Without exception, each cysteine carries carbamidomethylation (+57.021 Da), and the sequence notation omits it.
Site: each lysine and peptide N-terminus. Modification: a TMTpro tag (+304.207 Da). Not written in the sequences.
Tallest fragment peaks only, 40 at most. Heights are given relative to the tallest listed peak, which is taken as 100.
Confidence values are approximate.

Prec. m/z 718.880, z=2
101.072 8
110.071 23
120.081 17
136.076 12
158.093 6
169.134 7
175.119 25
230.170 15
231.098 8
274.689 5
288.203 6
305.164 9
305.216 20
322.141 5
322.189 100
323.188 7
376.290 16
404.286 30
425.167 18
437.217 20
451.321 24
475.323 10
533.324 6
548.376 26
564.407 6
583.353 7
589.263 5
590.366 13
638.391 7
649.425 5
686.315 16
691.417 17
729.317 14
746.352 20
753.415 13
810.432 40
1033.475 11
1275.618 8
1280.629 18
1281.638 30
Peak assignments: y1 +R 175.119 | y2 +F 322.189 | y3 +D 437.217 | y6 +PPD 746.352 | y8 +WT 1033.475 | b1 +V 404.286 | b2 +W 590.366 | b3 +T 691.417 | y1-NH3 158.093 | y2-NH3 305.164 | y6-NH3 729.317 | a1 376.290 | int. PPDD 425.167 | F immonium 120.081 | intact tag 305.216
Candidate: VWTPPDDFR - 99%
Modified residues: only the fixed ones; Chemical formula: C61[13C]7H98N14[15N]2O18; Explained intensity: 51%; Backbone bonds with an ion: 6 of 8; Source protein: Large ribosomal subunit protein uL13m (Mrpl13, Q9D1P0); Stretches of unproven order: P4-D6

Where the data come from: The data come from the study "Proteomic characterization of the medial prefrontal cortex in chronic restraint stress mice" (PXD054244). Sampled organism(s): Mus musculus. Conditions of this sample: material: medial prefrontal cortex. Digestion protease: trypsin. The peptides were measured on Orbitrap Fusion Lumos.